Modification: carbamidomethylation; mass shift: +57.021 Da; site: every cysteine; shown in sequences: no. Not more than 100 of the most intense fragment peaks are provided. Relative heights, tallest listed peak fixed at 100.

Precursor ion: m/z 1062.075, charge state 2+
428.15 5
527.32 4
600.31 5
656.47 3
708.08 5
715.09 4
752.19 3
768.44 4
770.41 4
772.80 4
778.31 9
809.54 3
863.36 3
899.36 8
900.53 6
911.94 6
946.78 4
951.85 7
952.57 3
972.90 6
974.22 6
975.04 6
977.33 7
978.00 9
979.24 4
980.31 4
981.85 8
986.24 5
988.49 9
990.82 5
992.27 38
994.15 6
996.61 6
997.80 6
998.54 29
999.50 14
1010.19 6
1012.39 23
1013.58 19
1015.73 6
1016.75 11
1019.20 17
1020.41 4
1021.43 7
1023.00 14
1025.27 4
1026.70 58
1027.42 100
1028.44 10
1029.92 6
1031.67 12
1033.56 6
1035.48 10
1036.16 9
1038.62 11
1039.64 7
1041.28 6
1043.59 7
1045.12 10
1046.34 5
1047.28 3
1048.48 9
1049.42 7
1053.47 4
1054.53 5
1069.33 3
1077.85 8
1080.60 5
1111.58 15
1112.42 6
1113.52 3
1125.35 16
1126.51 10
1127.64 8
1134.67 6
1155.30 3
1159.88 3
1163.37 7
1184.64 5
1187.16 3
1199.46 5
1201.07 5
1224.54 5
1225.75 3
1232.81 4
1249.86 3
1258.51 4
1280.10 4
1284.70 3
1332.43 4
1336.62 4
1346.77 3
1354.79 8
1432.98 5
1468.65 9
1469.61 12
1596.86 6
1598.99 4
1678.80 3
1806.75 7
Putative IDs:
1. VALNEKDEIIGYSFVQLGK: 0.99
Chemical formula: C97H155N23O30 | Monoisotopic mass: 2122.1310 Da | Explained intensity: 21% | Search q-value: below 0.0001 | Residues the ladder does not order: V1-E5, G11-Y12, S13-V15, L17-K19
Identified fragments: [(778.31, "y7"), (998.54, "y9"), (1111.58, "y10"), (1224.54, "y11"), (1468.65, "y13"), (1596.86, "y14"), (770.41, "b7"), (899.36, "b8"), (1012.39, "b9"), (1125.35, "b10"), (1678.80, "b15"), (1806.75, "b16"), (428.15, "y4-NH3"), (1336.62, "y12-NH3"), (752.19, "b7-H2O"), (999.50, "y9 iso1"), (1112.42, "y10 iso1"), (1126.51, "b10 iso1")]

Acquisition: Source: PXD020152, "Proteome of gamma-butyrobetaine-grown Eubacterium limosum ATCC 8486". This one is from Eubacterium limosum. Proteome of Eubacterium limosum grown on gamma-butyrobetaine to identify enzymes for its demethylation. Four biological replicate cultures were analyzed; comparison to lactate-grown cells comes from earlier datasets. Cells lysed (RIPA, urea/thiourea), TCA precipitated, reduced, alkylated, trypsin digested; online 2D LC (high-pH C18 in 8 fractions, then low-pH C18) on Orbitrap Fusion, data-dependent MS/MS. The sample: strain: ATCC 8486; genome: CP019962.1; material: cells; treatment: gamma-butyrobetaine as growth substrate; dose: 50 mM; medium: defined anaerobic low salt medium. Digestion protease: trypsin. Recorded on Orbitrap Fusion. Low-resolution MS/MS; allow 0.5 m/z on fragment masses.